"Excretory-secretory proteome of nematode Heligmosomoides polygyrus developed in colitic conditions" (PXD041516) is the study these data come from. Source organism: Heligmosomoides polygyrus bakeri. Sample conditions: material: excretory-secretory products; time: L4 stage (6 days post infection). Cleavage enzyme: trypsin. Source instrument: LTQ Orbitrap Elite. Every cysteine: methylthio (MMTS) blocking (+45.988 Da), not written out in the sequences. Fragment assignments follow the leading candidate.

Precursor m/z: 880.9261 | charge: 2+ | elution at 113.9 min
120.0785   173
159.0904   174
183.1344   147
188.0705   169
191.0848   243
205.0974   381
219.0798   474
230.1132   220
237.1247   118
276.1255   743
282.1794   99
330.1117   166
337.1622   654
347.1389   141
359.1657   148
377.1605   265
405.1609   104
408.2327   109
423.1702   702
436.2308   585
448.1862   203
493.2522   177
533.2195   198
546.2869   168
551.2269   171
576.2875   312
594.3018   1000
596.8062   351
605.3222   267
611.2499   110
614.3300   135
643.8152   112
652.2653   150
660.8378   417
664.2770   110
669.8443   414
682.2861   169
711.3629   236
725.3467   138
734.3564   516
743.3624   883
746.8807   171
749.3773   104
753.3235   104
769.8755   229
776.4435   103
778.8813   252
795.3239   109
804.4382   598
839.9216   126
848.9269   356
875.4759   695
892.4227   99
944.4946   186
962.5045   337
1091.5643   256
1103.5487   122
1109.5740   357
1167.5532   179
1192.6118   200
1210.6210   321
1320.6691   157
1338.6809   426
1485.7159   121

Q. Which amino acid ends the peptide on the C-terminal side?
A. W (tryptophan).

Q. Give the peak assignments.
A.
- 205.0974: y1 +W
- 423.1702: y3 +M(ox)A
- 551.2269: y4 +Q
- 1167.5532: y10
- 337.1622: b3 +AQH
- 436.2308: b4 +V
- 493.2522: b5 +G
- 594.3018: b6 +T
- 804.4382: b8 +PI
- 875.4759: b9 +A
- 962.5045: b10 +S
- 1109.5740: b11 +F
- 1210.6210: b12 +T
- 1338.6809: b13 +Q
- 669.8443: b13(2+)
- 1485.7159: b14 +M(ox)
- 743.3624: b14(2+)
- 778.8813: b15(2+) +A
- 405.1609: y3-18
- 533.2195: y4-18
- 1103.5487: y10-64
- 576.2875: b6-18
- 944.4946: b10-18
- 1091.5643: b11-18
- 546.2869: b11-18(2+)
- 1192.6118: b12-18
- 596.8062: b12-18(2+)
- 1320.6691: b13-18
- 660.8378: b13-18(2+)
- 734.3564: b14-18(2+)
- 769.8755: b15-18(2+)
- 408.2327: a4
- 776.4435: a8
- 848.9269: precursor-64(2+)
- 191.0848: int(M(ox)A-28)
- 219.0798: int(M(ox)A)
- 230.1132: int(TQ)
- 282.1794: int(PIA)
- 347.1389: int(QM(ox)A)
- 448.1862: int(TQM(ox)A)
- 120.0785: imm F
- 159.0904: imm W

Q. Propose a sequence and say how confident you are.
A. AQHVGTPIASFTQM(ox)AW, probability 0.99

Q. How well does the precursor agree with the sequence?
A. The theoretical m/z is 880.9249, which gives an error of +1.4 ppm.

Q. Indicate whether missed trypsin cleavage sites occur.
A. Missed sites: 0.